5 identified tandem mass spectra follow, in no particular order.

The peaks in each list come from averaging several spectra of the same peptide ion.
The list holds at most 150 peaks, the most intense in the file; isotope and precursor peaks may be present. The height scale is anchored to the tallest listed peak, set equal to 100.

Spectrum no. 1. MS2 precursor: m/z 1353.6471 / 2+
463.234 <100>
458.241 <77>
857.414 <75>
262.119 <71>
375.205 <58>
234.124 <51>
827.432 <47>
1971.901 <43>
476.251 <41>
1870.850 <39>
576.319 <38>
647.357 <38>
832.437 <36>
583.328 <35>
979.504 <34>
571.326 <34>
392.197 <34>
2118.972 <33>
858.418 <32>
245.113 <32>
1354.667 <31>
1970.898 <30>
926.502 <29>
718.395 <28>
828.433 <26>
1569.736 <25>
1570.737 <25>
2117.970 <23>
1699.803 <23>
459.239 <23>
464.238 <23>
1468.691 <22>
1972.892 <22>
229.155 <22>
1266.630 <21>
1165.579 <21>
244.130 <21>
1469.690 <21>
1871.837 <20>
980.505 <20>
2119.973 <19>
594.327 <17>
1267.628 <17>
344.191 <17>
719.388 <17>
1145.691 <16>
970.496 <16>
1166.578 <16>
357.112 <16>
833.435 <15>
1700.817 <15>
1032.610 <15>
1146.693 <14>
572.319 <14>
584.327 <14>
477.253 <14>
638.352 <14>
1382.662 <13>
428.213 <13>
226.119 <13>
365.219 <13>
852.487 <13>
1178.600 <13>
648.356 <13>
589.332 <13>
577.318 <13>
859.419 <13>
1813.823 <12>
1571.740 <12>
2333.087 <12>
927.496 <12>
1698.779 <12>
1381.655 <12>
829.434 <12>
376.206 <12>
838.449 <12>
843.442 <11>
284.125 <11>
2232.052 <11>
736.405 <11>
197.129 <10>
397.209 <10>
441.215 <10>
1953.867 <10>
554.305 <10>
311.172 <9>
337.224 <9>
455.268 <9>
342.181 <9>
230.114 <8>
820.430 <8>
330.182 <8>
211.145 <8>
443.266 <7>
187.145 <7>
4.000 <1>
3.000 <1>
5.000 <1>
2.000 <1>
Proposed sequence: NFITLFTGNETSDTWFNAAIAMNK
Estimated confidence: 99%
Modified residues: none
Taxon: Escherichia coli
Matched peaks: 392.197 is y3; 463.234 is y4; 576.319 is y5; 647.357 is y6; 718.395 is y7; 832.437 is y8; 979.504 is y9; 1165.579 is y10; 1266.630 is y11; 1381.655 is y12; 1468.691 is y13; 1569.736 is y14; 1698.779 is y15; 1970.898 is y18; 2117.970 is y19; 262.119 is b2; 375.205 is b3; 476.251 is b4; 589.332 is b5; 736.405 is b6; 244.130 is y2-NH3; 1953.867 is y18-NH3; 458.241 is b4-H2O; 571.326 is b5-H2O; 820.430 is b7-NH3; 1971.901 is b17-NH3; 234.124 is a2; 376.206 is b3 iso1; 459.239 is b4-H2O iso1; 464.238 is y4 iso1; 477.253 is b4 iso1; 577.318 is y5 iso1; 648.356 is y6 iso1; 719.388 is y7 iso1; 833.435 is y8 iso1; 980.505 is y9 iso1; 1166.578 is y10 iso1; 1267.628 is y11 iso1; 1382.662 is y12 iso1; 1469.690 is y13 iso1; 1570.737 is y14 iso1; 1571.740 is y14 iso2; 1699.803 is y15 iso1; 1700.817 is y15 iso2; 1972.892 is b17-NH3 iso1; 2118.972 is y19 iso1; 2119.973 is y19 iso2

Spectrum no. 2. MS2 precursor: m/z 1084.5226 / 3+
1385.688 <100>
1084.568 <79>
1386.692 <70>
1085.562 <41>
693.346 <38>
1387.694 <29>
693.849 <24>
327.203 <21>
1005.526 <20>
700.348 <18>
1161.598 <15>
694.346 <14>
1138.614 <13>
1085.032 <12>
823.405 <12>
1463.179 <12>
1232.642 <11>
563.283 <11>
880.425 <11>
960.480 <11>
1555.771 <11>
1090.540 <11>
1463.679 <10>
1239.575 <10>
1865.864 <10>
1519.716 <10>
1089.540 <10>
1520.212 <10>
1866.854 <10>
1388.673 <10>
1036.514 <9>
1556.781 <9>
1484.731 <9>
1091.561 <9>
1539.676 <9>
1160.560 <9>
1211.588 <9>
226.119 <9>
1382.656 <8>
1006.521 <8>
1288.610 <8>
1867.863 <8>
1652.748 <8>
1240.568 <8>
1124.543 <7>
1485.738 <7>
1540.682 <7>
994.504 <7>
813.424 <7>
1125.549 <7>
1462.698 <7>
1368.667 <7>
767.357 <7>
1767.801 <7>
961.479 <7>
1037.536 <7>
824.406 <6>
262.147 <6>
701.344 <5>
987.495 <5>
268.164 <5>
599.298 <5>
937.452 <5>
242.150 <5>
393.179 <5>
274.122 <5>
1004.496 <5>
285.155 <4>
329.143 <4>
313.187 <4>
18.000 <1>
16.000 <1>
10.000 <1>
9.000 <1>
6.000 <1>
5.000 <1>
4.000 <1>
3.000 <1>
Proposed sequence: NVIC[Carbamidomethyl]DIDGVLMHDN[Deamidated]VAVPGAAEFLHGIMDK
Estimated confidence: 99%
Modified residues: carbamidomethylation on C4 and deamidation on N14
Taxon: Escherichia coli
Matched peaks: 262.147 is y2; 393.179 is y3; 563.283 is y5; 700.348 is y6; 813.424 is y7; 960.480 is y8; 1089.540 is y9; 1160.560 is y10; 1288.610 is y12; 1385.688 is y13; 693.346 is y13(2+); 1484.731 is y14; 1555.771 is y15; 1211.588 is y23(2+); 1463.179 is y27(2+); 1519.716 is y28(2+); 327.203 is b3; 1767.801 is b16; 1368.667 is y13-NH3; 1124.543 is y21-H2O(2+); 226.119 is internal PGA; 268.164 is internal AVP; 274.122 is internal IC[Carbamidomethyl]; 329.143 is internal GAAE; 693.849 is y13(2+) iso1; 694.346 is y13(2+) iso2; 701.344 is y6 iso1; 961.479 is y8 iso1; 1090.540 is y9 iso1; 1091.561 is y9 iso2; 1386.692 is y13 iso1; 1387.694 is y13 iso2; 1463.679 is y27(2+) iso1; 1485.738 is y14 iso1; 1520.212 is y28(2+) iso1; 1556.781 is y15 iso1

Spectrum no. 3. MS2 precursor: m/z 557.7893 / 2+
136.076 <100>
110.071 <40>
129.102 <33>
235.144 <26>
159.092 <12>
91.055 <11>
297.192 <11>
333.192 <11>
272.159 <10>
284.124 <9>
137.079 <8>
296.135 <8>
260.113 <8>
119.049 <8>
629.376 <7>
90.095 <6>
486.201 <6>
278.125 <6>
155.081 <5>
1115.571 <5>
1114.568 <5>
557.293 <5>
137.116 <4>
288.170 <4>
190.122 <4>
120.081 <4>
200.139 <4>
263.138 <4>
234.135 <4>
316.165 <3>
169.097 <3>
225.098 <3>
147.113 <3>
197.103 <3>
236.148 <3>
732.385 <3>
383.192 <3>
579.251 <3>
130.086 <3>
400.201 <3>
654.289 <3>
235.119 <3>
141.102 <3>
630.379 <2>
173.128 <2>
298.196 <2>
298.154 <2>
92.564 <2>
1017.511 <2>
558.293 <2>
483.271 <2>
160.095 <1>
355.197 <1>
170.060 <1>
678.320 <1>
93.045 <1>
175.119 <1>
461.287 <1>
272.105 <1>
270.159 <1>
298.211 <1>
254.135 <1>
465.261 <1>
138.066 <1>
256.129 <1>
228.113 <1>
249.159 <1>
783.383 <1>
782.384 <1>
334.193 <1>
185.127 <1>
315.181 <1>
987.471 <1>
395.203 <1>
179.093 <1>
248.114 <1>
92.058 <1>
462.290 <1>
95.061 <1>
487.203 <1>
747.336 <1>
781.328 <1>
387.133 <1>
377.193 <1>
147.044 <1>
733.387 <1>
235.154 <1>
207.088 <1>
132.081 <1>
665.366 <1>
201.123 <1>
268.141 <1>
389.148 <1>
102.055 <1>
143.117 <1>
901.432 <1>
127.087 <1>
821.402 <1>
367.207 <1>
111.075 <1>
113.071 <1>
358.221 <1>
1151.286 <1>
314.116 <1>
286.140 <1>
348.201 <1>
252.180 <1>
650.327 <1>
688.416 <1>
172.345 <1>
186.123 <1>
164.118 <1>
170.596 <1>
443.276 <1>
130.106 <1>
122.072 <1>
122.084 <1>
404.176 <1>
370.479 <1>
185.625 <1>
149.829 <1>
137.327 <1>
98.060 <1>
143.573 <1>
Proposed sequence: PGEVCPAKWK
Estimated confidence: 99%
Modified residues: none
Taxon: Escherichia coli
Matched peaks: 147.113 is y1; 333.192 is y2; 461.287 is y3; 629.376 is y5; 732.385 is y6; 1017.511 is y9; 155.081 is b2; 284.124 is b3; 383.192 is b4; 486.201 is b5; 654.289 is b7; 782.384 is b8; 129.102 is y1-H2O; 130.086 is y1-NH3; 315.181 is y2-H2O; 316.165 is y2-NH3; 443.276 is y3-H2O; 127.087 is a2; 256.129 is a3; 355.197 is a4; 1114.568 is p; 102.055 is imm(E); 159.092 is imm(W); 130.106 is y1-H2O iso1; 160.095 is imm(W) iso1; 334.193 is y2 iso1; 487.203 is b5 iso1; 630.379 is y5 iso1; 733.387 is y6 iso1; 1115.571 is p iso1

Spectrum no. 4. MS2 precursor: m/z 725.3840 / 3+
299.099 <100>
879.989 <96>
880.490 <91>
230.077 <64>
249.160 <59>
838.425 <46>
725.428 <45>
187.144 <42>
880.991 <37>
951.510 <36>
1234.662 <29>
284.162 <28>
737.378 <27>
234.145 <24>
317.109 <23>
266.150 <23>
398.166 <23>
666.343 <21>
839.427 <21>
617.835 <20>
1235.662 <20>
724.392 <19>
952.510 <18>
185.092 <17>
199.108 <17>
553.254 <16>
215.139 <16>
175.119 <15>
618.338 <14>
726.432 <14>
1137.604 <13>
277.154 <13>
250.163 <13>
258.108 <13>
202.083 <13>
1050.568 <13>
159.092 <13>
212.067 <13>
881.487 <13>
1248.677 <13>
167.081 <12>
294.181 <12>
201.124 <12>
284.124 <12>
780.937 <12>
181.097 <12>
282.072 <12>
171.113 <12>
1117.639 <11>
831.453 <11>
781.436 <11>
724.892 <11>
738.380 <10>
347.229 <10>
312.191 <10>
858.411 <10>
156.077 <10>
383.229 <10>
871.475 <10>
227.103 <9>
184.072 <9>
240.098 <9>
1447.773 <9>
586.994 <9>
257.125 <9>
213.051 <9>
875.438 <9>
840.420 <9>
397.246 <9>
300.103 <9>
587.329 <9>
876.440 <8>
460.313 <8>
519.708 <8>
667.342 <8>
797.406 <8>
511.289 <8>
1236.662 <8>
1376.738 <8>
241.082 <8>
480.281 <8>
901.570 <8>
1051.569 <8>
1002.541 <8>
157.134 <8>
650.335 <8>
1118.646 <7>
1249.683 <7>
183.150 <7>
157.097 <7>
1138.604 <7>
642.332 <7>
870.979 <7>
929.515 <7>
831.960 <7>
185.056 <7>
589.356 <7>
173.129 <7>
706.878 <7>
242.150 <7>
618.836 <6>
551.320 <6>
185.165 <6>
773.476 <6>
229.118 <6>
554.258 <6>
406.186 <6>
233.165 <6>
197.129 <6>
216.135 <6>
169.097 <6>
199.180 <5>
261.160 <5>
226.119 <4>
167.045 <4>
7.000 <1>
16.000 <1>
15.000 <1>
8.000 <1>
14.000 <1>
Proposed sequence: NDSVPTLAQMTDKAIELLSK
Estimated confidence: 99%
Modified residues: none
Taxon: Escherichia coli
Matched peaks: 234.145 is y2; 347.229 is y3; 460.313 is y4; 589.356 is y5; 773.476 is y7; 901.570 is y8; 1117.639 is y10; 1248.677 is y11; 1376.738 is y12; 1447.773 is y13; 780.937 is y14(2+); 831.453 is y15(2+); 879.989 is y16(2+); 929.515 is y17(2+); 230.077 is b2; 317.109 is b3; 216.135 is y2-H2O; 870.979 is y16-H2O(2+); 871.475 is y16-NH3(2+); 212.067 is b2-H2O; 213.051 is b2-NH3; 299.099 is b3-H2O; 398.166 is b4-H2O; 202.083 is a2; 266.150 is internal SVP-H2O; 284.162 is internal SVP; 294.181 is internal PTL-H2O; 312.191 is internal PTL; 383.229 is internal PTLA; 511.289 is internal PTLAQ; 642.332 is internal PTLAQM; 300.103 is b3-H2O iso1; 781.436 is y14(2+) iso1; 831.960 is y15(2+) iso1; 880.490 is y16(2+) iso1; 880.991 is y16(2+) iso2; 881.487 is y16(2+) iso3; 1118.646 is y10 iso1; 1249.683 is y11 iso1

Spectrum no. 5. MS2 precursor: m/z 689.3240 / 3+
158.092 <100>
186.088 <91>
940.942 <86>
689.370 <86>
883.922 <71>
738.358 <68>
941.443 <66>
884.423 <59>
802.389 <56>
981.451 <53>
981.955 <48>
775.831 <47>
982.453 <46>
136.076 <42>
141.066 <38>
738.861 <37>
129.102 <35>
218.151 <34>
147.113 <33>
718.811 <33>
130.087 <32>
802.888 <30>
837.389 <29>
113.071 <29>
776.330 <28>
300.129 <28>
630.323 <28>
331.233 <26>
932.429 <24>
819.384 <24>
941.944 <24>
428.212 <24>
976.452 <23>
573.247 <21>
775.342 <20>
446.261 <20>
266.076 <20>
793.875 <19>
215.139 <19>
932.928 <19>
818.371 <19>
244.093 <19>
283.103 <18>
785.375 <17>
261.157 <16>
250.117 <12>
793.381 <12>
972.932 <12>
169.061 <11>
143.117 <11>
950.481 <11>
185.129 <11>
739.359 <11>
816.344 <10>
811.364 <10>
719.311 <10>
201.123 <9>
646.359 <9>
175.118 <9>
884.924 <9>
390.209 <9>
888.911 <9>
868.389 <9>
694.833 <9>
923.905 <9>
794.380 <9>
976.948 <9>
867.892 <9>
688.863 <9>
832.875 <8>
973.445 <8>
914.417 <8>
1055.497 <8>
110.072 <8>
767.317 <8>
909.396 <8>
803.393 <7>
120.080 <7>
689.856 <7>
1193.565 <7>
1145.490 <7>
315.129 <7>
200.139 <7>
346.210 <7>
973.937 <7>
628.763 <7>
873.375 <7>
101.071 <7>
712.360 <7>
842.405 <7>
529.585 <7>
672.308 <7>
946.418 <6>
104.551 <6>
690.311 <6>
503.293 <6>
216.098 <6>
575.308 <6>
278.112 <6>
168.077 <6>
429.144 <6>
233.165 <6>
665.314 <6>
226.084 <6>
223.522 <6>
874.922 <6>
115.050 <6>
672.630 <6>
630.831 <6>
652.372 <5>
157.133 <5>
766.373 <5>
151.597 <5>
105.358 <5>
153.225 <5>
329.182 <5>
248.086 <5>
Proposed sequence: NANYQSEYRVEHEDIAK
Estimated confidence: 99%
Modified residues: none
Taxon: Escherichia coli
Matched peaks: 147.113 is y1; 218.151 is y2; 331.233 is y3; 446.261 is y4; 575.308 is y5; 712.360 is y6; 630.323 is y10(2+); 738.358 is y12(2+); 802.389 is y13(2+); 883.922 is y14(2+); 940.942 is y15(2+); 976.452 is y16(2+); 186.088 is b2; 300.129 is b3; 129.102 is y1-H2O; 130.087 is y1-NH3; 200.139 is y2-H2O; 201.123 is y2-NH3; 793.381 is y13-H2O(2+); 793.875 is y13-NH3(2+); 874.922 is y14-H2O(2+); 932.429 is y15-NH3(2+); 168.077 is b2-H2O; 169.061 is b2-NH3; 283.103 is b3-NH3; 573.247 is b5-H2O; 158.092 is a2; 157.133 is internal IA-CO; 185.129 is internal IA; 216.098 is internal QS; 250.117 is internal NY-CO; 278.112 is internal NY; 101.071 is imm(Q); 110.072 is imm(H); 136.076 is imm(Y); 630.831 is y10(2+) iso1; 738.861 is y12(2+) iso1; 739.359 is y12(2+) iso2; 794.380 is y13-NH3(2+) iso1; 802.888 is y13(2+) iso1; 803.393 is y13(2+) iso2; 884.423 is y14(2+) iso1; 884.924 is y14(2+) iso2; 932.928 is y15-NH3(2+) iso1; 941.443 is y15(2+) iso1; 941.944 is y15(2+) iso2; 976.948 is y16(2+) iso1

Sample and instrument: The sample originates from Escherichia coli. The peptide ions were fragmented by HCD.